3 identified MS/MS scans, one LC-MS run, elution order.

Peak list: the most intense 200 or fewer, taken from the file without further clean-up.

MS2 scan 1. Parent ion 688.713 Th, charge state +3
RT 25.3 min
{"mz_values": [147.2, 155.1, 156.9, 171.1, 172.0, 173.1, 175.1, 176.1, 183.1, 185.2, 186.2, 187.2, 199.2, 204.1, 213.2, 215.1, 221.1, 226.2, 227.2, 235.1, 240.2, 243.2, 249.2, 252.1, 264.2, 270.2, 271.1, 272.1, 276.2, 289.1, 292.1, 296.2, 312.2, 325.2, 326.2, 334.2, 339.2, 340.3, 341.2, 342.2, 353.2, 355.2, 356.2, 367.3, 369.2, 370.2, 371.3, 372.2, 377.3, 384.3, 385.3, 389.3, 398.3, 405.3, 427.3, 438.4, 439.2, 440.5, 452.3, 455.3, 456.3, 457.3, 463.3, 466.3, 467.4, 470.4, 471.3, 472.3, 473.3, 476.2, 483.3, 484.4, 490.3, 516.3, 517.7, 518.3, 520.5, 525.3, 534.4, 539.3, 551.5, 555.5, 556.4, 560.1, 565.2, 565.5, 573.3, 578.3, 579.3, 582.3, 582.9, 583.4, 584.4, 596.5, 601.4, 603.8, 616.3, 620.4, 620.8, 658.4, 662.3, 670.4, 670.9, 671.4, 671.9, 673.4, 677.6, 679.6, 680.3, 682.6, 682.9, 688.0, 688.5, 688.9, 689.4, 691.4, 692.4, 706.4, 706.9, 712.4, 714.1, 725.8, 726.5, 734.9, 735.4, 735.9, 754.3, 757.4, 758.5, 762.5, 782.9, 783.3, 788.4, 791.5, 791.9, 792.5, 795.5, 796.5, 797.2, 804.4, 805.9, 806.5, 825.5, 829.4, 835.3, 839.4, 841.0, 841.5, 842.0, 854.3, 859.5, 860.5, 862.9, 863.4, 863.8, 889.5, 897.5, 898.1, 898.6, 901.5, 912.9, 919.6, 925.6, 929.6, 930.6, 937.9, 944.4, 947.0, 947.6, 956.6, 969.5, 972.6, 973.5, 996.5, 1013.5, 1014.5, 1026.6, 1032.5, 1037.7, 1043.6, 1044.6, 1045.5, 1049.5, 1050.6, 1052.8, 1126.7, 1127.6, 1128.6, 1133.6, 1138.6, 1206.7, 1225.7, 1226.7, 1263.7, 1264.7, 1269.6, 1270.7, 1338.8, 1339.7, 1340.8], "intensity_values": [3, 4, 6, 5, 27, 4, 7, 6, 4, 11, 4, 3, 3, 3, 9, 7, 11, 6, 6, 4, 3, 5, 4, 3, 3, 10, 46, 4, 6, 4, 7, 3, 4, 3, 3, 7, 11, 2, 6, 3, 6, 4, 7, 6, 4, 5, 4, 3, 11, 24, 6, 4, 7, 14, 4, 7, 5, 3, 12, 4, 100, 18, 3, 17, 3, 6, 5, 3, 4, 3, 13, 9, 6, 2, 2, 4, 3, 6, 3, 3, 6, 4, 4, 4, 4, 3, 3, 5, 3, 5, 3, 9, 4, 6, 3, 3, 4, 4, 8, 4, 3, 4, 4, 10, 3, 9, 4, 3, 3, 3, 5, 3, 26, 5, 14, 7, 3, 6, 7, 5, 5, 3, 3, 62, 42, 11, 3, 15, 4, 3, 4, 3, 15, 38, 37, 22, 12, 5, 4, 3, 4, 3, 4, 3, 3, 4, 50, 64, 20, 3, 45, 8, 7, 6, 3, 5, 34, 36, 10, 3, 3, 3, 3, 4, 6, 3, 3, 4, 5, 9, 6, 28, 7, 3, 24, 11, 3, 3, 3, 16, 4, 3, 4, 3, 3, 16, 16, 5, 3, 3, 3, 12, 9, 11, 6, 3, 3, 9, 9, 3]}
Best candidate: GNVIVLGATNRPDSVDPALR
Match confidence: very high, 99%
Other candidates: -
Formula: C88H150N28O29 | Calculated monoisotopic mass: 2063.1124 Da | Backbone bonds with an ion: 11 of 19 | Source protein: AAA family ATPase, CDC48 subfamily (Nmar_1223, A9A5W4)
Fragment matches:
175.1,y1 +R
456.3,y4 +PAL
670.4,y6 +VD
757.4,y7 +S
969.5,y9 +PD
734.9,y14++
791.5,y15++ +L
841.0,y16++ +V
897.5,y17++ +I
172.0,b2 +GN
271.1,b3 +V
384.3,b4 +I
483.3,b5 +V
596.5,b6 +L
825.5,b9 +GAT
270.2,y2-H2O
466.3,b5-NH3
243.2,a3
385.3,b4 iso1
457.3,y4 iso1
467.4,b5-NH3 iso1
758.5,y7 iso1

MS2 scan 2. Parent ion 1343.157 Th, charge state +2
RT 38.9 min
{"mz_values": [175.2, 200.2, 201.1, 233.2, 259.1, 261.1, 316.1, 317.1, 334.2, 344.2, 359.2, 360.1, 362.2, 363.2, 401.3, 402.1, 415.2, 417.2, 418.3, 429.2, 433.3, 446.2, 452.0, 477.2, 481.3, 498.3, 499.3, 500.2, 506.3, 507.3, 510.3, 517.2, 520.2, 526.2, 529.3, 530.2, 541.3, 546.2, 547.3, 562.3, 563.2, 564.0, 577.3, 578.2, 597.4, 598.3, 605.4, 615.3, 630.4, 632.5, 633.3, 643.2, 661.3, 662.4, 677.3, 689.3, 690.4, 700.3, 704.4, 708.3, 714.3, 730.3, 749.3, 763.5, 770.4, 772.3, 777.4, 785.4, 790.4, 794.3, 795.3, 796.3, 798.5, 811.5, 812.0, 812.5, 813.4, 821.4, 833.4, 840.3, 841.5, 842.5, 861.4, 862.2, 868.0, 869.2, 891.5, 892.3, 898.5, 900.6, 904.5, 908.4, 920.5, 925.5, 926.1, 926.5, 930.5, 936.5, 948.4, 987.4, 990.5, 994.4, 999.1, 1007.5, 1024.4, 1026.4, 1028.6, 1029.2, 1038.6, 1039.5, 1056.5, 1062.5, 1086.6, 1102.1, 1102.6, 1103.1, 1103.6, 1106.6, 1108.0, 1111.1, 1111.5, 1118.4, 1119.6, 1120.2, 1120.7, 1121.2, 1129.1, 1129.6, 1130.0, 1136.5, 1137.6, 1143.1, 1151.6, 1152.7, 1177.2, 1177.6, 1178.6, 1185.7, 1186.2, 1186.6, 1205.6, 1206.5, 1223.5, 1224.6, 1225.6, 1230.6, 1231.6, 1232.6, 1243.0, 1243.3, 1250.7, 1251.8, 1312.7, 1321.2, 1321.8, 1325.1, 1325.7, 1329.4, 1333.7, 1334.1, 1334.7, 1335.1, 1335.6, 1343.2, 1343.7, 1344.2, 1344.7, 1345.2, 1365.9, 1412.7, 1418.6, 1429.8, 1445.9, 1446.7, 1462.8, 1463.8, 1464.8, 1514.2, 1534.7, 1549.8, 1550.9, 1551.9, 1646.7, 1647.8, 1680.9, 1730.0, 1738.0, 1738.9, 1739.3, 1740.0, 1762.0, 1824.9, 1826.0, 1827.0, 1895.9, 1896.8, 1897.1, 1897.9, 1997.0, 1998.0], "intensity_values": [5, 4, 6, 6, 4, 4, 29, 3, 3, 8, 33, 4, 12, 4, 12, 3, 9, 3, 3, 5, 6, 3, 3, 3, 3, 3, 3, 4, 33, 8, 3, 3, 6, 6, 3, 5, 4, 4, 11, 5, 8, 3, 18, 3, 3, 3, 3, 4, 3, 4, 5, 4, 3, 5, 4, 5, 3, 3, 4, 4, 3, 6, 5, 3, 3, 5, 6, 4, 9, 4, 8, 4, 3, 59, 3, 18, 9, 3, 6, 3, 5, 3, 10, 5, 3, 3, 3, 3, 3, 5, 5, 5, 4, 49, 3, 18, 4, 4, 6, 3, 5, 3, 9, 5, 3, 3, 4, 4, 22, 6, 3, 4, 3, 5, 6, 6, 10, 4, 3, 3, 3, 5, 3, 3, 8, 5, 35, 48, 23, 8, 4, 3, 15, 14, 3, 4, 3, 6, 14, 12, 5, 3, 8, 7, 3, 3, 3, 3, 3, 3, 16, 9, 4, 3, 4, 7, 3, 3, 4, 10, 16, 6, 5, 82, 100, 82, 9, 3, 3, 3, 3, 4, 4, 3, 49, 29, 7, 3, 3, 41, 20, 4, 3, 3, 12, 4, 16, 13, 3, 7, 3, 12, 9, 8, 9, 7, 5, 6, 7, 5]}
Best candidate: AEDLPYTASGMSPDVLINPHAFPSR
Match confidence: very high, 99%
Other candidates: -
Formula: C119H181N31O38S | Calculated monoisotopic mass: 2684.2905 Da | Backbone bonds with an ion: 20 of 24 | Source protein: DNA-directed RNA polymerase subunit beta (Nmar_0347, A9A459)
Fragment matches:
175.2,y1 +R
359.2,y3 +PS
506.3,y4 +F
577.3,y5 +A
811.5,y7 +PH
925.5,y8 +N
1038.6,y9 +I
1151.6,y10 +L
1250.7,y11 +V
1462.8,y13 +PD
1549.8,y14 +S
1680.9,y15 +M
1738.0,y16 +G
1824.9,y17 +S
1895.9,y18 +A
1997.0,y19 +T
999.1,y19++
1129.1,y21++ +PY
1185.7,y22++ +L
201.1,b2 +AE
316.1,b3 +D
429.2,b4 +L
526.2,b5 +P
689.3,b6 +Y
790.4,b7 +T
861.4,b8 +A
948.4,b9 +S
1136.5,b11 +GM
1223.5,b12 +S
1534.7,b15 +PDV
908.4,y8-NH3
1445.9,y13-NH3
930.5,b9-H2O
987.4,b10-H2O
1118.4,b11-H2O
1205.6,b12-H2O
401.3,a4
498.3,a5
661.3,a6
833.4,a8
920.5,a9
1334.1,precursor-H2O++
360.1,y3 iso1
507.3,y4 iso1
578.2,y5 iso1
862.2,b8 iso1
1039.5,y9 iso1
1119.6,b11-H2O iso1
1137.6,b11 iso1
1206.5,b12-H2O iso1
1224.6,b12 iso1
1251.8,y11 iso1
1446.7,y13-NH3 iso1
1463.8,y13 iso1
1550.9,y14 iso1
1738.9,y16 iso1
1826.0,y17 iso1
1896.8,y18 iso1
1998.0,y19 iso1

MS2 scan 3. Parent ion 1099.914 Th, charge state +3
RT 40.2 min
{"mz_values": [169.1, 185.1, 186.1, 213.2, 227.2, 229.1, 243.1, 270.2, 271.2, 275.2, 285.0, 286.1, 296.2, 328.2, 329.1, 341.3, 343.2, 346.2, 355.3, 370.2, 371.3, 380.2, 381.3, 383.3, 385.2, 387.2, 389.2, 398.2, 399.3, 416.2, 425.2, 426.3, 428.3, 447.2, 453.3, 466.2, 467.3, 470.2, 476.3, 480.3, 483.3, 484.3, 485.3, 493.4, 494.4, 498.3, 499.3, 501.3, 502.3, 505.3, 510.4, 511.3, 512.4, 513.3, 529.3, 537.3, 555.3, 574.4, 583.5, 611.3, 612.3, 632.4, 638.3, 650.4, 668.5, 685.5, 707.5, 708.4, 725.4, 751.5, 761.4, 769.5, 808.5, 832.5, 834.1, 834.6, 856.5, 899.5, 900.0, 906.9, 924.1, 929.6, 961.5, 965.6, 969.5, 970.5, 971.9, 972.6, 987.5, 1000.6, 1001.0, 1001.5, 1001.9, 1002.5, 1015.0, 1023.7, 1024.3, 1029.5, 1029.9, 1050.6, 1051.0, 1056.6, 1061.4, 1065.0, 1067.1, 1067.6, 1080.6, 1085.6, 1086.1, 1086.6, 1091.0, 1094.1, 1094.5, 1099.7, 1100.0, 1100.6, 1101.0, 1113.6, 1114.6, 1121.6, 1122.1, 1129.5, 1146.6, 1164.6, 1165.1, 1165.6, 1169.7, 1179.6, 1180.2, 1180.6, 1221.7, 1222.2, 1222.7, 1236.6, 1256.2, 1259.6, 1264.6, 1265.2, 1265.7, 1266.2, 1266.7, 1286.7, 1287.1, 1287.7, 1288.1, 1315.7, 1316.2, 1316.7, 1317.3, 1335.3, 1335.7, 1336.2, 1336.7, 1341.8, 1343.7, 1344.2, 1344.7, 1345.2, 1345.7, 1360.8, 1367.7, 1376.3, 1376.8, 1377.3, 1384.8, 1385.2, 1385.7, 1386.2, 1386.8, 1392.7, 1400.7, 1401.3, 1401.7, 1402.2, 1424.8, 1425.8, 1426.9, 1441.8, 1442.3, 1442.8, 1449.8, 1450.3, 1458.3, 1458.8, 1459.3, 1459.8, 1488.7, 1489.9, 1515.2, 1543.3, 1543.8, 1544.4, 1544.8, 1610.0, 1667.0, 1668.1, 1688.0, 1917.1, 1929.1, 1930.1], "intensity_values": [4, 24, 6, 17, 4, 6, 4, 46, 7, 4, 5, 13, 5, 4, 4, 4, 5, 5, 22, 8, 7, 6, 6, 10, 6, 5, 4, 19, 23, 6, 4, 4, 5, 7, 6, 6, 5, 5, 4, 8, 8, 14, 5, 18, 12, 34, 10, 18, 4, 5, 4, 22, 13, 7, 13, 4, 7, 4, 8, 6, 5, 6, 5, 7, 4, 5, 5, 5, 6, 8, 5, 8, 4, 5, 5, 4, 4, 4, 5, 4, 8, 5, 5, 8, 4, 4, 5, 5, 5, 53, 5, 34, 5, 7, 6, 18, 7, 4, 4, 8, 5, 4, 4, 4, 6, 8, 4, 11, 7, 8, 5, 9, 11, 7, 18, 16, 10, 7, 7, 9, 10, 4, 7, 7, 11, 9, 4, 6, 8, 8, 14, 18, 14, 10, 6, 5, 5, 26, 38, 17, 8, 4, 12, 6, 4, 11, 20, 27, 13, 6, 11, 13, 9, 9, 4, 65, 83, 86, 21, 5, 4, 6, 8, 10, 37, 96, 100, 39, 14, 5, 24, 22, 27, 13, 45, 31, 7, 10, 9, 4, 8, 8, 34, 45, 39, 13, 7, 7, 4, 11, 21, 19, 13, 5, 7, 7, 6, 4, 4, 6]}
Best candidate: VIGIDLGTSNSAAAVMMGGKPTIIPAAEGQTAAGK
Match confidence: high, 90%
Other candidates: -
Formula: C141H241N39O47S2 | Calculated monoisotopic mass: 3296.7108 Da | Backbone bonds with an ion: 23 of 34 | Source protein: Chaperone protein DnaK (dnaK, A9A135)
Fragment matches:
275.2,y3 +AGK
346.2,y4 +A
447.2,y5 +T
632.4,y7 +GQ
761.4,y8 +E
832.5,y9 +A
1000.6,y11 +PA
1113.6,y12 +I
1424.8,y15 +PTI
1610.0,y17 +GK
1667.0,y18 +G
834.1,y18++
899.5,y19++ +M
1929.1,y20 +M
1085.6,y23++ +AAV
1165.1,y25++ +SA
1221.7,y26++ +N
1265.2,y27++ +S
1315.7,y28++ +T
1344.2,y29++ +G
1400.7,y30++ +L
1458.3,y31++ +D
1543.3,y33++ +GI
213.2,b2 +VI
270.2,b3 +G
383.3,b4 +I
498.3,b5 +D
611.3,b6 +L
668.5,b7 +G
769.5,b8 +T
856.5,b9 +S
480.3,b5-H2O
185.1,a2
355.3,a4
583.5,a6
1341.8,a15
1094.1,precursor-H2O+++
499.3,b5 iso1
1425.8,y15 iso1
1668.1,y18 iso1

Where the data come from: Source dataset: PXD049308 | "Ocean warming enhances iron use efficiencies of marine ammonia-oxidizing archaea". The biological material was derived from Nitrosopumilus maritimus SCM1. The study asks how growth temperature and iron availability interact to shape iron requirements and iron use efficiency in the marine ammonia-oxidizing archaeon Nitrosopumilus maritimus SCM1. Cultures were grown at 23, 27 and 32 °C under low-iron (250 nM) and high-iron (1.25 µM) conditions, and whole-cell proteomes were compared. Mid-exponential cells; proteins extracted by modified bead-beating method, trypsin digested; LC-MS/MS on Dionex nanoLC coupled to Thermo Orbitrap Fusion. Conditions of this sample: strain: SCM1; material: whole cells; medium: trace metal clean medium with 1 mM ammonia. Protease for the digest: trypsin. Instrument | Orbitrap Fusion. Fragment tolerance: 0.5 m/z.